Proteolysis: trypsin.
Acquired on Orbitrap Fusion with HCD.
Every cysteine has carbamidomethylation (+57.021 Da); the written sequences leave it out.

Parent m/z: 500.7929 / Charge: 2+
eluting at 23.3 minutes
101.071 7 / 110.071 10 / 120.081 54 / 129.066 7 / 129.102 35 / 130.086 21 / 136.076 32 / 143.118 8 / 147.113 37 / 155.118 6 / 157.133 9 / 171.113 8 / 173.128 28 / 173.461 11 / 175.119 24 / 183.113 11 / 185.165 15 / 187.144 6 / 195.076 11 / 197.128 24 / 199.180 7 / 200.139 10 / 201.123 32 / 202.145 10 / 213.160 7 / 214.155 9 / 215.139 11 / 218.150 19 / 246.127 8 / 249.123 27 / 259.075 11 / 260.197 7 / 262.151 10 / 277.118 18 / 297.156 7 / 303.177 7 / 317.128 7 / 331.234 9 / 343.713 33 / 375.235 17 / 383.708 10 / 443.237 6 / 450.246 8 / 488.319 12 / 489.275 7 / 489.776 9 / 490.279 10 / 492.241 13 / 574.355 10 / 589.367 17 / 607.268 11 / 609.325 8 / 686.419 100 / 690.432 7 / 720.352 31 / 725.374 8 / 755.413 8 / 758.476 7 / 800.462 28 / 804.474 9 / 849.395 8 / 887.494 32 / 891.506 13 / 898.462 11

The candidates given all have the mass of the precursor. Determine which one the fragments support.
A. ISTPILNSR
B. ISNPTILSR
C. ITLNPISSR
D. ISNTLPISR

The peptide is ISNPTILSR (B).

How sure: secure
Annotation: 175.119 [y1], 262.151 [y2], 375.235 [y3], 488.319 [y4], 589.367 [y5], 686.419 [y6], 343.713 [y6^2], 800.462 [y7], 887.494 [y8], 201.123 [b2], 183.113 [b2-H2O], 297.156 [b3-H2O], 609.325 [b6-NH3], 173.128 [a2]